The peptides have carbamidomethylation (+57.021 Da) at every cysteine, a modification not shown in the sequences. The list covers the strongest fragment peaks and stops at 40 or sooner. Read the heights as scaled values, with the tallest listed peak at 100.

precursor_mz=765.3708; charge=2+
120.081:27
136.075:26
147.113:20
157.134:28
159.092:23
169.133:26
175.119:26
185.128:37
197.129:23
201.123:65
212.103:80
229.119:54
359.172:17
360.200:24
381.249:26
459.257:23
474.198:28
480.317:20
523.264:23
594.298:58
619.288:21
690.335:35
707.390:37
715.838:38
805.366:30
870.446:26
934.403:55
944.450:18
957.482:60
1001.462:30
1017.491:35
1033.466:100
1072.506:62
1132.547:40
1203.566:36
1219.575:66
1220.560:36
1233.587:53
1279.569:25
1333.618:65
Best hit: HIMFGPDICGPGTK
Confidence in the match: leaning, 80%
Precursor neutral mass: 1528.727 Da
Marked peaks: y1 147.113, y5 459.257, y6 619.288, y9 944.450, y10 1001.462, y12 1279.569, imm(F) 120.081

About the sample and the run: Sample conditions: organism: Turritopsis sp; material: early stolon; treatment: mechanical injury. Digestion enzyme: trypsin. Instrument and fragmentation method: LTQ Orbitrap, HCD.